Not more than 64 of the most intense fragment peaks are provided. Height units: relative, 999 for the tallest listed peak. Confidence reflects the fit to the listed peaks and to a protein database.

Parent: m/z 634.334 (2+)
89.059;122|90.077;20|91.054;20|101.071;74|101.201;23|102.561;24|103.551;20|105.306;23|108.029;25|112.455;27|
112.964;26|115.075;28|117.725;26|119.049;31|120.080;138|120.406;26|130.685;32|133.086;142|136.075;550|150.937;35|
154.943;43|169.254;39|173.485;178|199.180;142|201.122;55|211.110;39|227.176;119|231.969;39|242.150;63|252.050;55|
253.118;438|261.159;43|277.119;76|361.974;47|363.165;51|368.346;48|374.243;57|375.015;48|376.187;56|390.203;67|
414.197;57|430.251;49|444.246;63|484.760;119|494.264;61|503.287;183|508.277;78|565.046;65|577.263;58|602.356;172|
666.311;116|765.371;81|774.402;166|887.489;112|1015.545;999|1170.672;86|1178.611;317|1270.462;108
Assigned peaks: 253.118 y2, 494.264 y4, 666.311 y6, 765.371 y7, 227.176 b2, 374.243 b3, 503.287 b4, 602.356 b5, 774.402 b7, 887.489 b8, 1015.545 b9, 1178.611 b10, 363.165 y3-H2O, 199.180 a2, 242.150 internal LQ, 261.159 internal LF, 277.119 internal FE, 376.187 internal FEV, 390.203 internal LFE, 414.197 internal GDLQ, 101.071 Q immonium, 120.080 F immonium, 136.075 Y immonium
Matches:
#1 LLFEVGDLQYA, high, 99%
PTMs: none
Chemical formula: C60H90N12O18
Matched intensity: 69%
Bonds covered: 8 of 10
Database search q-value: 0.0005
Observed mass: 1266.653 Da
Order not shown by the fragments: G6-D7

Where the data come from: The sample was taken from Homo sapiens. Sample conditions: run type: fraction series; strain: SK-N-MC expressing HLA-A*02:01; material: cells; health: Ewing sarcoma; treatment: untreated; extract: HLA class I peptides (bb7.2 immunoprecipitation); fraction: 8. Digestion enzyme: none used. Data acquired on Orbitrap Fusion.